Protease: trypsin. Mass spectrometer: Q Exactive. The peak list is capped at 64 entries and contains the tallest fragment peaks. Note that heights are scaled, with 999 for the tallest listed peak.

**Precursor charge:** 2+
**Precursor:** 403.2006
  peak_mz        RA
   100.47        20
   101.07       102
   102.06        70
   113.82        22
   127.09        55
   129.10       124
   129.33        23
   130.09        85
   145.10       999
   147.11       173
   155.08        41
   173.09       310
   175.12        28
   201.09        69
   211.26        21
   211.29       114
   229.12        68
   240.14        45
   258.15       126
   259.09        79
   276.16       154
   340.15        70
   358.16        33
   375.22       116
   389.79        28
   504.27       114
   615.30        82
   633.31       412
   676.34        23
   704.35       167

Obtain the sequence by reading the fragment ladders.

The precursor appears at m/z 403.2006 with charge 2+; its neutral mass is 804.387 Da.

Beginning at water plus a proton (19.018), read the y ions from the C-terminus:
y1 147.11: +128.09 = K
y2 276.16: +129.05 = E
y3 375.22: +99.06 = V
y4 504.27: +129.05 = E
y5 633.31: +129.04 = E
y6 704.35: +71.04 = A
What remains between the final y ion and the whole peptide (MH+)? 101.04 = T

Match: TAEEVEK, calculated mass 804.387 Da.

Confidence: almost certain
Peak labels: 147.11 [y1], 276.16 [y2], 375.22 [y3], 504.27 [y4], 633.31 [y5], 704.35 [y6], 173.09 [b2], 129.10 [y1-H2O], 130.09 [y1-NH3], 258.15 [y2-H2O], 615.30 [y5-H2O], 155.08 [b2-H2O], 145.10 [a2], 201.09 [int(AE)], 229.12 [int(EV)], 259.09 [int(EE)], 340.15 [int(EEV-H2O)], 358.16 [int(EEV)], 102.06 [imm E]